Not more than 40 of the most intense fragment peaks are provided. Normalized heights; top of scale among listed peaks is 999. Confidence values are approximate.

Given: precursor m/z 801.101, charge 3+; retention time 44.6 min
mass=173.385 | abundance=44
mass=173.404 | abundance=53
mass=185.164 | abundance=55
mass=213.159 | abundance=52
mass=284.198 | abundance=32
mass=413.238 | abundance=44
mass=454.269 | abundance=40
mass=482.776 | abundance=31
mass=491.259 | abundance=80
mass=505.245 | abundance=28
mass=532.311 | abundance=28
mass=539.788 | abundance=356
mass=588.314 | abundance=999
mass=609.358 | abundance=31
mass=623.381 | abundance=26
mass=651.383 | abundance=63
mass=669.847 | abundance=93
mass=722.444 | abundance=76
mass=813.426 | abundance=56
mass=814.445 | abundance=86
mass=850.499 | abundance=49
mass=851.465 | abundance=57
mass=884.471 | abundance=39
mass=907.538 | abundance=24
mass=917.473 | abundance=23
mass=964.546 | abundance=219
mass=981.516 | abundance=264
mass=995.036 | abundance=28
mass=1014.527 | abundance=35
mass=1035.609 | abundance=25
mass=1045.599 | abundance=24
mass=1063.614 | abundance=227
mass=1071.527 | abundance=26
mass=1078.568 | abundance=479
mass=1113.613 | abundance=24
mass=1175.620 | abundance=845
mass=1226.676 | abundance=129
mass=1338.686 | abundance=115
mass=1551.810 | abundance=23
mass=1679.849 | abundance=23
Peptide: VIAEPVIGAGGVYPPPAGYFASLR
Certainty: 0.99
Modified residues: none | Chemical formula: C114H173N27O30 | Calculated monoisotopic mass: 2400.2842 Da | Explained intensity: 88% | Backbone bonds with an ion: 13 of 23 | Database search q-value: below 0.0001 | Species: Ferrimicrobium acidiphilum | Measured neutral mass: 2400.281 Da | Peptide ends: one end was not made by the enzyme | Order not fixed by the main ion series: V1-I2, P5-V6, G8-A9, G18-R24
Peaks accounted for: 813.426 y7 | 884.471 y8 | 981.516 y9 | 491.259 y9++ | 1078.568 y10 | 539.788 y10++ | 1175.620 y11 | 588.314 y11++ | 1338.686 y12 | 669.847 y12++ | 1551.810 y15 | 1679.849 y17 | 995.036 y20++ | 213.159 b2 | 284.198 b3 | 413.238 b4 | 609.358 b6 | 722.444 b7 | 850.499 b9 | 964.546 b11 | 1063.614 b12 | 1226.676 b13 | 1045.599 b12-H2O | 185.164 a2

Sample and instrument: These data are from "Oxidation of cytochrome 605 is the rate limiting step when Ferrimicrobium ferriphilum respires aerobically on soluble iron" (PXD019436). The sample under study is from Ferrimicrobium acidiphilum DSM 19497. The sample: run type: fraction series; strain: DSM 19497; material: cells; fraction: basic reverse phase fraction 03. Protein cleavage by trypsin. Instrument: Orbitrap Fusion (fragmentation by HCD).